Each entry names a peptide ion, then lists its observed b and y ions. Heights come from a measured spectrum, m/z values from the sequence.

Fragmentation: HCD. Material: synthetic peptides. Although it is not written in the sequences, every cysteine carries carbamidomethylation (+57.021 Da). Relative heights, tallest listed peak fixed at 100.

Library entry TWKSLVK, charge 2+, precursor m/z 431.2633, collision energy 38
147.113[100][y1] 246.181[41][y2]
288.134[27][b2] 359.265[18][y3]
380.739[4][y6++] 416.229[4][b3]
446.297[70][y4] 503.261[13][b4]
574.392[77][y5] 616.345[12][b5]
760.472[11][y6]

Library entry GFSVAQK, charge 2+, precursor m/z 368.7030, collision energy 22
147.113[5][y1] 205.097[23][b2]
266.658[2][y5++] 275.171[4][y2]
292.129[5][b3] 340.192[4][y6++]
346.208[21][y3] 445.277[12][y4]
532.309[100][y5]

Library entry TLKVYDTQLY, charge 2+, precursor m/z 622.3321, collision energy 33
182.081[100][y1] 215.139[27][b2]
295.165[60][y2] 343.234[12][b3]
360.700[7][b6++] 411.224[27][b7++]
442.302[41][b4] 475.253[7][b8++]
531.795[3][b9++] 605.366[22][b5]
720.393[45][b6] 802.362[5][y6]
821.440[28][b7] 949.499[78][b8]
1029.525[10][y8] 1062.583[11][b9]

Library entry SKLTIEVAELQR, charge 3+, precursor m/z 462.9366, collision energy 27
175.119[10][y1] 208.634[2][y3++]
216.134[5][b2] 303.178[17][y2]
308.674[10][y5++] 329.218[2][b3]
336.700[8][b6++] 358.208[4][y6++]
386.234[5][b7++] 416.262[52][y3]
421.753[1][b8++] 430.266[12][b4]
543.350[16][b5] 545.304[79][y4]
616.341[100][y5] 672.393[46][b6]
715.410[28][y6] 771.461[20][b7]
842.498[5][b8] 844.452[6][y7]
971.541[4][b9]

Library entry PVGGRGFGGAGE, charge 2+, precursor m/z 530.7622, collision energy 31
148.060[19][y1] 197.128[27][b2]
205.082[24][y2] 254.150[2][b3]
276.119[3][y3] 333.140[1][y4]
364.696[1][b8++] 390.162[2][y5]
393.206[3][b9++] 428.725[11][b10++]
457.236[7][b11++] 467.272[2][b5]
482.236[3][y11++] 524.294[1][b6]
671.362[4][b7] 728.384[4][b8]
785.405[7][b9] 807.374[4][y9]
856.442[18][b10] 864.396[100][y10]
913.464[11][b11] 963.464[31][y11]

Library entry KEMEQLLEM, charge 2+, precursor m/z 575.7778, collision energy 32
150.058[82][y1] 258.145[5][b2]
279.101[18][y2] 323.647[10][b5++]
380.189[5][b6++] 389.185[5][b3]
392.185[4][y3] 518.228[11][b4]
646.286[51][b5] 759.371[100][b6]
872.455[46][b7] 1001.497[18][b8]

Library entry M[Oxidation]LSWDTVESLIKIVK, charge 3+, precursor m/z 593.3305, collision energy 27
147.113[17][y1] 246.181[8][y2]
261.127[33][b2] 348.159[7][b3]
357.268[3][y6++] 359.265[5][y3]
400.784[8][y7++] 465.305[9][y8++]
487.360[8][y4] 514.839[6][y9++]
565.363[11][y10++] 600.444[14][y5]
622.877[18][y11++] 649.265[3][b5]
713.528[6][y6] 715.916[23][y12++]
750.313[8][b6] 759.432[100][y13++]
766.905[2][b13++] 800.560[14][y7]
815.974[11][y14++] 929.603[21][y8]
1028.671[2][y9] 1129.719[5][y10]
1244.746[5][y11]

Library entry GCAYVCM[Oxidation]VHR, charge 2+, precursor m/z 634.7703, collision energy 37
175.119[68][y1] 218.059[100][b2]
289.096[95][b3] 312.178[52][y2]
411.246[22][y3] 452.160[17][b4]
558.282[17][y4] 718.312[70][y5]
817.381[51][y6] 980.444[44][y7]